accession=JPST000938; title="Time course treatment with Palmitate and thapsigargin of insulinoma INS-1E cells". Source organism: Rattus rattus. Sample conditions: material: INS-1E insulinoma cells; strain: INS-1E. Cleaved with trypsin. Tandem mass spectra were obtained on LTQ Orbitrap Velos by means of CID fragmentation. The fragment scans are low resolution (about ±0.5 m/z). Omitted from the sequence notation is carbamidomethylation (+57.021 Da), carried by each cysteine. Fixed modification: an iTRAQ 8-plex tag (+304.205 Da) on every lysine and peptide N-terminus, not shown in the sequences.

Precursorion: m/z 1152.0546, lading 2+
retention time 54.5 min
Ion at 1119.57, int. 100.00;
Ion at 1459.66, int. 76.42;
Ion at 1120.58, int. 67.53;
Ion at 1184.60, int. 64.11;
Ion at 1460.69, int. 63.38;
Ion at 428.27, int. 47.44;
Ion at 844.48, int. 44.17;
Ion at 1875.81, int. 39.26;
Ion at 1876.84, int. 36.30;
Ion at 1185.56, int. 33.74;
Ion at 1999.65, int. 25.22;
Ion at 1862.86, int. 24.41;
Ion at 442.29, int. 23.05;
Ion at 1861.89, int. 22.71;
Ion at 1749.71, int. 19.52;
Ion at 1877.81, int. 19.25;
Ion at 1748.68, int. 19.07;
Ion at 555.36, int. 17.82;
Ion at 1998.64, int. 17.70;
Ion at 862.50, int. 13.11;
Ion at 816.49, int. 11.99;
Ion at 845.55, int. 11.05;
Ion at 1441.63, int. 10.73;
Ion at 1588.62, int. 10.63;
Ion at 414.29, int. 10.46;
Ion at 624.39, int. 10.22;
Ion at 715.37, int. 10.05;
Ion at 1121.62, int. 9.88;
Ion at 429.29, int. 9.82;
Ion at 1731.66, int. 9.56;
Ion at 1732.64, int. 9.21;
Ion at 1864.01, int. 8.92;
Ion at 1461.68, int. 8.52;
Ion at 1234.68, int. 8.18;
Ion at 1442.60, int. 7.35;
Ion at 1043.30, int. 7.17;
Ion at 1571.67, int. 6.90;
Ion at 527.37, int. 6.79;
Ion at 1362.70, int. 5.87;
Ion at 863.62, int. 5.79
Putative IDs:
1. HLCEPGADGAETFADGVPR, confident, 99%
Molecular formula: C91[13C]7H151N28[15N]O33S
Calculated mass: 2302.0955 Da
Mass error: -0.4 ppm
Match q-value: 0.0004
Order not shown by the fragments: G6-A7, G9-E11, T12-D15, G16-R19
Peak annotations: 1119.57 is y11+, 1459.66 is y15+, 1120.58 is y11+ M+1, 1184.60 is b8+, 1460.69 is y15+ M+1, 428.27 is y4+, 844.48 is b4+, 1875.81 is b15+, 1876.84 is b15+ M+1, 1185.56 is b8+ M+1, 1862.86 is y18+ M+1, 442.29 is b1+, 1861.89 is y18+, 1749.71 is y17+ M+1, 1748.68 is y17+, 555.36 is b2+, 862.50 is y8+, 816.49 is a4+, 845.55 is b4+ M+1, 1441.63 is b11+, 1588.62 is y16+, 414.29 is a1+, 715.37 is b3+, 429.29 is y4+ M+1, 1731.66 is y17-NH3+, 1732.64 is y17-NH3+ M+1, 1234.68 is y12+, 1571.67 is y16-NH3+, 527.37 is a2+, 1362.70 is y14+, 863.62 is y8+ M+1